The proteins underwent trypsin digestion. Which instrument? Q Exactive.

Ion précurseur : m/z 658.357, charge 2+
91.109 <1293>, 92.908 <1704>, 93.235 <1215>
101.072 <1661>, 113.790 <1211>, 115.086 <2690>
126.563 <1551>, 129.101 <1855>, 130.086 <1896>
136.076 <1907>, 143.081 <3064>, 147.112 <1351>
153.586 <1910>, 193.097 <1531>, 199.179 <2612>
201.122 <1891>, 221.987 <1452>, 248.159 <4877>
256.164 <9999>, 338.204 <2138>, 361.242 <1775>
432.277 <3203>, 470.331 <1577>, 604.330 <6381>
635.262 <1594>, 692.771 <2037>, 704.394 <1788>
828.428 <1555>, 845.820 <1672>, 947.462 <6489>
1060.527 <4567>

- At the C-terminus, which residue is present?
  Lysine, symbol K.

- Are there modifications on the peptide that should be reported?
  No.

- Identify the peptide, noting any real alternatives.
  AAILDEVGDALTK
Assignment confidence: very high

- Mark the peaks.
  y1 at 147.11, y2 at 248.16, y3 at 361.24, y4 at 432.28, y6 at 604.33, y9 at 947.46, b2 at 143.08, b3 at 256.16, y1-H2O at 129.10, y1-NH3 at 130.09, a2 at 115.09

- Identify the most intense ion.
  The ion b3 accounts for m/z 256.164: the first 3 residues (AAI), charge 1+.

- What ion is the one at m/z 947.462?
  m/z 947.462, ion y9, the last 9 residues (DEVGDALTK), charge 1+.